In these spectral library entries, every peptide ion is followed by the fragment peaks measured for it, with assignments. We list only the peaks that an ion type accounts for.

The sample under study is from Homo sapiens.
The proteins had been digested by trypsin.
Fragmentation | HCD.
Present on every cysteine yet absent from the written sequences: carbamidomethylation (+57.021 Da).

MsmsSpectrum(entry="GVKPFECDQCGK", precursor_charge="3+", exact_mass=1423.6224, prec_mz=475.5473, peaks=[(101.071,4,"imm. Q"),(102.055,14,"imm. E"),(120.081,8,"imm. F"),(129.102,100,"a2"),(130.087,4,"y1-NH3"),(133.043,12,"imm. C(cam)"),(147.113,10,"y1"),(157.097,10,"b2"),(204.135,13,"y2"),(364.165,14,"y3"),(373.224,3,"internal-KPF"),(374.171,2,"internal-PFE"),(384.144,8,"y6(2+)"),(492.224,10,"y4"),(502.266,11,"internal-KPFE"),(529.314,10,"b5"),(570.724,4,"y9(2+)"),(607.252,26,"y5"),(625.766,13,"y10-H2O(2+)"),(634.774,40,"y10(2+)"),(658.356,4,"b6"),(767.281,25,"y6"),(878.310,2,"y7-H2O"),(896.321,4,"y7"),(1043.392,6,"y8"),(1140.447,4,"y9")])
Match probability: 99%

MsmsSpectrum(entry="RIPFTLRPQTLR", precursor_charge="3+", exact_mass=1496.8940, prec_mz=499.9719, peaks=[(112.087,10,"imm. R-NH3"),(157.108,17,"y1-H2O"),(158.092,10,"y1-NH3"),(175.119,55,"y1"),(183.149,16,"internal-IP-CO"),(187.144,7,"internal-TL-CO"),(211.144,2,"internal-IP"),(215.139,4,"internal-TL"),(217.133,7,"internal-PF-CO"),(226.118,5,"internal-PQ"),(242.197,12,"a2"),(245.128,5,"internal-PF"),(253.165,14,"b2-NH3"),(270.192,19,"b2"),(288.202,4,"y2"),(307.684,14,"y5(2+)"),(327.166,4,"internal-PQT"),(328.165,2,"internal-PFT-H2O"),(346.175,4,"internal-PFT"),(377.221,6,"y6-NH3(2+)"),(389.252,7,"y3"),(410.245,4,"y10(3+)"),(434.263,2,"b7-NH3(2+)"),(442.277,3,"y7(2+)"),(442.777,18,"b7(2+)"),(492.801,6,"y8(2+)"),(493.967,9,"p-H2O(3+)"),(494.297,40,"p-NH3(3+)"),(514.313,14,"b4"),(517.310,4,"y4"),(555.331,10,"b9(2+)"),(566.334,7,"y9(2+)"),(596.351,4,"y5-H2O"),(596.848,9,"b10-H2O(2+)"),(597.348,27,"b5-H2O"),(598.335,10,"b5-NH3"),(605.855,24,"b10(2+)"),(614.361,80,"y5"),(615.362,100,"b5"),(653.394,2,"b11-H2O(2+)"),(653.890,2,"b11-NH3(2+)"),(662.396,19,"b11(2+)"),(662.898,20,"b11(2+) iso1"),(671.403,32,"y11(2+)"),(700.447,5,"a6"),(711.424,4,"b6-NH3"),(728.450,8,"b6"),(753.434,8,"y6-NH3"),(867.516,10,"b7-NH3"),(967.565,4,"y8-NH3"),(1211.688,2,"y10-NH3")])
Match probability: 99%

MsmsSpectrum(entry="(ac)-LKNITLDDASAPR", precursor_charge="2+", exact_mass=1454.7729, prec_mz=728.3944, peaks=[(175.119,38,"y1"),(201.123,13,"internal-LD-CO"),(229.119,9,"internal-LD"),(272.170,11,"y2"),(284.195,56,"b2"),(398.239,40,"b3"),(501.274,15,"y5"),(616.305,14,"y6"),(731.332,31,"y7"),(844.409,11,"y8"),(945.456,100,"y9"),(1058.563,11,"y10"),(1172.593,79,"y11")])
Match probability: 99%

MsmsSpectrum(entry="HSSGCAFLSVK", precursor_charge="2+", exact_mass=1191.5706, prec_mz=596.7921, peaks=[(110.071,100,"imm. H"),(120.081,15,"imm. F"),(129.102,21,"y1-H2O"),(130.086,15,"y1-NH3"),(133.043,1,"imm. C(cam)"),(147.113,25,"y1"),(159.112,3,"internal-SV-CO"),(173.128,7,"internal-LS-CO"),(183.113,2,"internal-LS-H2O"),(187.107,1,"internal-SV"),(197.103,7,"a2"),(201.123,4,"internal-LS"),(207.087,5,"b2-H2O"),(225.098,37,"b2"),(228.170,1,"y2-H2O"),(246.181,9,"y2"),(294.119,2,"b3-H2O"),(300.613,2,"b6(2+)"),(312.130,1,"b3"),(333.212,15,"y3"),(374.147,3,"b7(2+)"),(376.128,1,"internal-SGCA"),(430.689,1,"b8(2+)"),(446.297,6,"y4"),(465.200,3,"b9-H2O(2+)"),(474.205,2,"b9(2+)"),(529.181,2,"b5"),(572.224,1,"a6"),(582.204,2,"b6-H2O"),(587.786,23,"p-H2O(2+)"),(593.366,3,"y5"),(600.218,10,"b6"),(664.403,2,"y6"),(719.291,2,"a7"),(729.276,3,"b7-H2O"),(747.286,11,"b7"),(824.431,1,"y7"),(832.375,2,"a8"),(842.360,2,"b8-H2O"),(860.370,5,"b8"),(881.455,4,"y8"),(929.392,8,"b9-H2O"),(947.402,5,"b9"),(968.485,14,"y9"),(1028.461,3,"b10-H2O"),(1037.503,1,"y10-H2O"),(1046.472,2,"b10"),(1055.517,17,"y10")])
Match probability: 99%

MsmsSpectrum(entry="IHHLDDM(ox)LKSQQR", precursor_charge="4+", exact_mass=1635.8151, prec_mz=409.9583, peaks=[(110.071,41,"imm. H"),(175.118,13,"y1"),(223.154,10,"a2"),(242.184,4,"internal-LK"),(247.129,2,"internal-HH-CO"),(251.149,30,"b2"),(263.069,2,"internal-DM(ox)"),(275.123,28,"internal-HH"),(286.150,6,"y2-NH3"),(303.175,12,"y2"),(308.662,7,"b5(2+)"),(315.171,3,"y5-NH3(2+)"),(323.684,12,"y5(2+)"),(366.174,10,"b6(2+)"),(370.196,23,"b3-H2O"),(378.095,2,"internal-DDM(ox)"),(380.226,7,"y6(2+)"),(388.206,24,"b3"),(414.210,6,"y3-NH3"),(421.744,17,"y7-CH4SO(2+)"),(431.236,17,"y3"),(439.692,4,"b7(2+)"),(453.743,8,"y7(2+)"),(462.896,6,"y11(3+)"),(463.233,9,"y11(3+) iso1"),(479.255,15,"y8-CH4SO(2+)"),(481.203,8,"internal-HLDD"),(500.258,2,"y4-H2O"),(501.239,6,"y4-NH3"),(503.236,11,"internal-HHLD"),(508.580,9,"y12(3+)"),(508.917,13,"y12(3+) iso1"),(509.250,13,"y12(3+) iso2"),(511.255,7,"y8(2+)"),(518.266,100,"y4"),(536.768,11,"y9-CH4SO(2+)"),(537.273,11,"y9-CH4SO(2+) iso1"),(568.770,5,"y9(2+)"),(569.270,5,"y9(2+) iso1"),(593.314,9,"y10-CH4SO(2+)"),(593.810,13,"y10-CH4SO(2+) iso1"),(625.309,7,"y10(2+)"),(625.813,10,"y10(2+) iso1"),(629.331,5,"y5-NH3"),(646.360,30,"y5"),(661.844,3,"y11-CH4SO(2+)"),(693.836,6,"y11(2+)"),(694.344,8,"y11(2+) iso1"),(759.443,9,"y6"),(814.383,4,"b7-CH4SO"),(878.373,3,"b7")])
Match probability: 99%